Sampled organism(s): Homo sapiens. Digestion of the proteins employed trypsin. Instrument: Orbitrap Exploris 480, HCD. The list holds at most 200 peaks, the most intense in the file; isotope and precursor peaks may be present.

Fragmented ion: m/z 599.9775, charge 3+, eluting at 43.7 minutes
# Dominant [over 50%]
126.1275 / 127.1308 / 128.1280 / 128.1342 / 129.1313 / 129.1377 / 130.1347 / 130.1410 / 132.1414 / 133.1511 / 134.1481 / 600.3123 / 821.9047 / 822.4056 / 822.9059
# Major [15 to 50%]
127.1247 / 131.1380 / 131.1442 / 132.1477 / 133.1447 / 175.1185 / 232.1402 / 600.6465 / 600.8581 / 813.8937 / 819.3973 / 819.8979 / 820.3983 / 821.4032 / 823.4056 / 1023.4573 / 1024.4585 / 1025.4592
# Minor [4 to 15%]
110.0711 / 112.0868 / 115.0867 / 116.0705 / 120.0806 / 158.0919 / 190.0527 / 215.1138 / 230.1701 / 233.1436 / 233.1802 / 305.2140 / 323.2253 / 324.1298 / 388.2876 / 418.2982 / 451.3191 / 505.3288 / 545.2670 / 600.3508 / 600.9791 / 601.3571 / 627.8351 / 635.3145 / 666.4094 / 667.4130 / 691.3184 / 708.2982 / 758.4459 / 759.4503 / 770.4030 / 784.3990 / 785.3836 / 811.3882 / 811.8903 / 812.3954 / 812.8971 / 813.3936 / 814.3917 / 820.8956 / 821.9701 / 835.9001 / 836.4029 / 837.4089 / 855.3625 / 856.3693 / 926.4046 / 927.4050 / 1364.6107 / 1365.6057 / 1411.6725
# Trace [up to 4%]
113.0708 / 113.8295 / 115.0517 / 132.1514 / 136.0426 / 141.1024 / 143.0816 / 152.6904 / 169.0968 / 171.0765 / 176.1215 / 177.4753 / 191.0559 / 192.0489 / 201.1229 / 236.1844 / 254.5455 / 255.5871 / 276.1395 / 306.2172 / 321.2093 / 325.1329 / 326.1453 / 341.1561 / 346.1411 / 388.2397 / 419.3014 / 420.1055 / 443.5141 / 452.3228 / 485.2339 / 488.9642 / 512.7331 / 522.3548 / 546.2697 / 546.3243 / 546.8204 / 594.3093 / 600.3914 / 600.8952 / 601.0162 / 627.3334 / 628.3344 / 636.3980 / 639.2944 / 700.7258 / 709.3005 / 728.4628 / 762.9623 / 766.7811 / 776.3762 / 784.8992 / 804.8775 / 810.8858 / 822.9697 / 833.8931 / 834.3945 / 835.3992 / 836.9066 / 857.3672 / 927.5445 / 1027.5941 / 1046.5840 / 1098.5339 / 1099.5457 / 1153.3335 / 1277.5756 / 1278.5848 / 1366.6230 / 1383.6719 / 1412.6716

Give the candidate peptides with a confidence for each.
{"[+304.2071]-LSNRPAFM[+31.9898]PSEGR": "high"}

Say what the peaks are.
immonium R-NH3 112.0868 | immonium F 120.0806 | reporter 126.1275 | reporter 127.1247 | reporter 127.1308 | reporter 128.1280 | reporter 128.1342 | reporter 129.1313 | reporter 129.1377 | reporter 130.1347 | reporter 130.1410 | reporter 131.1380 | reporter 131.1442 | reporter 132.1414 | reporter 132.1477 | reporter 132.1514 | reporter 133.1447 | reporter 133.1511 | reporter 134.1481 | y1-NH3 158.0919 | y1 175.1185 | y1 isotope 176.1215 | y2-NH3 215.1138 | y2 232.1402 | y2 isotope 233.1436 | tag ion 305.2140 | tag ion isotope 306.2172 | y6-NH3++ 346.1411 | b4++ 388.2397 | b1 418.2982 | b1 isotope 419.3014 | b2 505.3288 | y5 545.2670 | y5 isotope 546.2697 | precursor-NH3+++ 594.3093 | b8++ 627.3334 | y6 708.2982 | y6 isotope 709.3005 | b4-NH3 758.4459 | b4-NH3 isotope 759.4503 | y7 855.3625 | y8 926.4046 | y8 isotope 927.4050 | y9 1023.4573

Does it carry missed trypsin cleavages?
There are none.

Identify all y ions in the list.
y1, y2, y5, y6, y7, y8 and y9.